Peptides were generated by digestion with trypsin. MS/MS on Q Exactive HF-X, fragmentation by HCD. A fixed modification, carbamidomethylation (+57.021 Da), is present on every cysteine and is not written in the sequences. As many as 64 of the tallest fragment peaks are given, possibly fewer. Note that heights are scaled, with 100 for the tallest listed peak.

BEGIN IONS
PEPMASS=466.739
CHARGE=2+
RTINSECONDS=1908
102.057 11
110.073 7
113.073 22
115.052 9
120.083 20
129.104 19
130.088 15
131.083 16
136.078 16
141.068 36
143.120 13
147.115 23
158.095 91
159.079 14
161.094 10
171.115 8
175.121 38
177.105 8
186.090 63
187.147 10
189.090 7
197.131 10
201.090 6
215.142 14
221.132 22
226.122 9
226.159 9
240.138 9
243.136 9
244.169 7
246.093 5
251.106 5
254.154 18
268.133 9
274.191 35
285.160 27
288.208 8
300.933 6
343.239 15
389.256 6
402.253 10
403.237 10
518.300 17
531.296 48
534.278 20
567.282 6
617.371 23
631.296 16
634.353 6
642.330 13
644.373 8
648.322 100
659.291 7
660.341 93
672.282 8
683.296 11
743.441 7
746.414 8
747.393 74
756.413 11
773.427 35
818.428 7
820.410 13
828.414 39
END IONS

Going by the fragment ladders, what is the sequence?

A neutral mass of 931.463 Da follows from the precursor at m/z 466.739 with charge 2+.

Stepping through the y ions from the C-terminus, beginning from water plus a proton (19.018):
y1 175.121: +156.103 = R
y2 274.191: +99.070 = V
y3 403.237: +129.046 = E
y4 534.278: +131.041 = M
y5 648.322: +114.044 = N
y6 747.393: +99.071 = V
y7 818.428: +71.035 = A
Gap between the last y ion and the whole peptide (MH+): 114.04 = N

b ions, from the N-terminus, starting at a proton (1.007):
b2 186.090: +185.083 = a gap, perhaps A + N, or G + Q
b3 285.160: +99.070 = V
b(n) 659.291: +374.131 = a gap that this step does not resolve
Gap between the last b ion and the whole peptide (MH+, less water): 255.17 = a gap, perhaps R + V

NAVNMEVR is the matched peptide, and its calculated mass is 931.455 Da.

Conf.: 0.90
Matched peaks: 102.057: imm. E; 158.095: a2; 175.121: y1; 186.090: b2; 268.133: b3-NH3; 274.191: y2; 285.160: b3; 403.237: y3; 534.278: y4; 631.296: y5-NH3; 648.322: y5; 659.291: b6; 747.393: y6; 818.428: y7
Probable co-eluting peptide: GGAEVETLR, charge 2, m/z 466.25; its peaks: 115.052: b2; 288.208: y2; 389.256: y3; 518.300: y4; 617.371: y5; 746.414: y6